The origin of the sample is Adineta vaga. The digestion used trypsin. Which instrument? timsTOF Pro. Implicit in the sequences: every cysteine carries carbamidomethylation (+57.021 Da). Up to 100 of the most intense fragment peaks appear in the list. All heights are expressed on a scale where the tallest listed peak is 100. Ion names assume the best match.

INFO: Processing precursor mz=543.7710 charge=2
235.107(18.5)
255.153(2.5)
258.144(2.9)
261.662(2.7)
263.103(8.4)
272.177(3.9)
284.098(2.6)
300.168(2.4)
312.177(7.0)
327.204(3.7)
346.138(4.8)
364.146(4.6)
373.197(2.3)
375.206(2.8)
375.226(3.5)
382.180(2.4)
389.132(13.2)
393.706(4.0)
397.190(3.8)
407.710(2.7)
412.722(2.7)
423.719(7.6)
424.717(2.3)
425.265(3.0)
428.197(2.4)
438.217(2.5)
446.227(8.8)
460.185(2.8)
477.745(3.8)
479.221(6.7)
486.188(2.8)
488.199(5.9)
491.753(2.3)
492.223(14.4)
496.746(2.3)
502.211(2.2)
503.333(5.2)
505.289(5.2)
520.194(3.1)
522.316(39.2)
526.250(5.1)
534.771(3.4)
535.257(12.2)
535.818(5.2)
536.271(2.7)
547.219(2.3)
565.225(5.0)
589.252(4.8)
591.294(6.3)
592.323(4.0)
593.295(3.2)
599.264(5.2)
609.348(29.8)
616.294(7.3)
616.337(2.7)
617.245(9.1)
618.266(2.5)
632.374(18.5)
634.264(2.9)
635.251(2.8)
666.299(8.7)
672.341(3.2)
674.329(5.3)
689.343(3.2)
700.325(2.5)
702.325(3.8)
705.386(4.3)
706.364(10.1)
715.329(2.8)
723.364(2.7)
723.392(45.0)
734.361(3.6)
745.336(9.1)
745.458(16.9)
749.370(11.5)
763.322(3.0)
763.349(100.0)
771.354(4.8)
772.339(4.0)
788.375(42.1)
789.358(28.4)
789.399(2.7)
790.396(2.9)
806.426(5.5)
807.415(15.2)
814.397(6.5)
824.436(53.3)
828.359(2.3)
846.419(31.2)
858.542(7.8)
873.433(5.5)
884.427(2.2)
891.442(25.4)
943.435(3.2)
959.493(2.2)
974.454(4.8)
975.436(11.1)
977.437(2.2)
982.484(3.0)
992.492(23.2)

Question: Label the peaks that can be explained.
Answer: 312.177 [y2]; 425.265 [y3]; 522.316 [y4]; 261.662 [y4^2]; 609.348 [y5]; 723.392 [y6]; 824.436 [y7]; 412.722 [y7^2]; 263.103 [b2]; 364.146 [b3]; 565.225 [b5]; 505.289 [y4-17]; 592.323 [y5-17]; 705.386 [y6-18]; 706.364 [y6-17]; 806.426 [y7-18]; 807.415 [y7-17]; 477.745 [y8-17^2]; 346.138 [b3-18]; 460.185 [b4-18]; 547.219 [b5-18]; 235.107 [a2]; 534.771 [precursor-18^2]; 535.257 [precursor-17^2]

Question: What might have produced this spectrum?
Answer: DFTNSPLHR
Confidence in the match: secure

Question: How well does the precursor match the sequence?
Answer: Taking 543.7700 as the calculated m/z, the error equals +1.9 ppm.